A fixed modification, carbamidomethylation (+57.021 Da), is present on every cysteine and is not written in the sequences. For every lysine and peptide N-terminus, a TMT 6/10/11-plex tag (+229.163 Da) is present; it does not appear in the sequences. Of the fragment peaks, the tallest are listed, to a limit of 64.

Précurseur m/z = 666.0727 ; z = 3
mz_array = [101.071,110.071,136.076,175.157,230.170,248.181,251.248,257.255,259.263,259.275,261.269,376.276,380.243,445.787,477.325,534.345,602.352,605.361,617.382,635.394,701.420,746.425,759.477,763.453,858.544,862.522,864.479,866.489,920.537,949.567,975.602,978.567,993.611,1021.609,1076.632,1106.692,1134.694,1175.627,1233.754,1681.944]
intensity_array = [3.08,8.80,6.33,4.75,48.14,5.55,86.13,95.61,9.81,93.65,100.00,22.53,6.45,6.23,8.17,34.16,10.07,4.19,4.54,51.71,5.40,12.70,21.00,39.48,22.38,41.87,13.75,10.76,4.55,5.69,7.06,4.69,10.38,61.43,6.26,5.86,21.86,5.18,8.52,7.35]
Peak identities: 101.07 -> immonium Q, 136.08 -> immonium Y, 230.17 -> tag ion, 376.28 -> y1, 380.24 -> b3^2, 477.33 -> y2, 534.35 -> y3, 617.38 -> b7^2, 635.39 -> y4, 746.43 -> y5-NH3, 759.48 -> b3, 763.45 -> y5, 858.54 -> b4, 862.52 -> y6, 975.60 -> y7, 993.61 -> a5, 1021.61 -> b5, 1106.69 -> a6, 1134.69 -> b6, 1233.75 -> b7
Possible peptides: {"GKDVYIVQTGTK": "99%"}
Calculated monoisotopic mass: 1995.1973 Da; Mass error: -0.5 ppm; Intensity explained: 47%; Backbone bonds with an ion: 9 of 11; Source protein: Ribose-phosphate pyrophosphokinase N-terminal domain-containing protein (MGAL_10B076412, A0A8B6E406); Position in protein: 58-69; Taxon: Mytilus galloprovincialis; Observed mass: 1995.196 Da

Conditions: Sample origin: Mytilus galloprovincialis. The sample: run type: fraction series; material: gills; mixed conditions: control, solvent control (acetone) and TDCPP 10 µg/L at 7 and 28 days; extract: high pH reversed-phase peptide fraction; fraction: fraction 6. The proteins had been digested by trypsin. The peptides were measured on LTQ Orbitrap Elite.